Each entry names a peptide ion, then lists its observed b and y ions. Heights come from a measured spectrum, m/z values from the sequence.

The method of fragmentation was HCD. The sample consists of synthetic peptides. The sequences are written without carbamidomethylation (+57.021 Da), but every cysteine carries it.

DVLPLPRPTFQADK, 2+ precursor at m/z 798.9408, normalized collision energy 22
147.113 1801 y1
215.103 1899 b2
262.140 1200 y2
328.187 1801 b3
333.177 1100 y3
425.239 500 b4
538.324 400 b5
635.351 10000 y11^2+
691.893 2700 y12^2+
741.427 7402 y13^2+
1059.558 1400 y9
1136.646 400 b10
1264.705 500 b11
1269.695 3000 y11
1335.742 500 b12
1450.769 1300 b13

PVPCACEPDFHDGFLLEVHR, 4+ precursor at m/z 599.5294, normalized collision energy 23
175.119 110 y1
197.128 1978 b2
206.127 110 y3^2+
312.178 220 y2
327.190 330 y5^2+
411.246 439 y3
457.239 439 y11^3+
525.249 110 b5
527.932 549 y13^3+
540.289 769 y4
611.820 110 y10^2+
653.373 220 y5
685.354 439 y11^2+
701.312 220 y17^3+
733.663 10000 y18^3+
791.394 1318 y13^2+
814.322 220 b7
815.327 439 b14^2+
871.869 549 b15^2+
935.931 110 y15^2+
971.449 220 y16^2+
1085.574 110 y9

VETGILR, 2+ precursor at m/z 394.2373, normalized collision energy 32
175.119 1801 y1
229.118 2300 b2
288.203 1100 y2
401.287 400 y3
458.309 2000 y4
559.356 10000 y5
688.399 3799 y6

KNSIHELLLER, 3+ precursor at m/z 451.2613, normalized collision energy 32
175.119 5098 y1
265.668 300 y4^2+
290.664 3701 b5^2+
304.162 2000 y2
330.177 200 b3
355.185 4099 b6^2+
411.727 1100 b7^2+
417.246 6699 y3
443.261 1700 b4
455.261 6201 y7^2+
468.269 400 b8^2+
511.803 800 y8^2+
530.330 10000 y4
555.319 1200 y9^2+
580.320 2400 b5
612.341 3101 y10^2+
643.414 9502 y5
709.363 1000 b6
772.456 8301 y6
822.447 500 b7
909.515 4299 y7
935.531 200 b8
1022.599 500 y8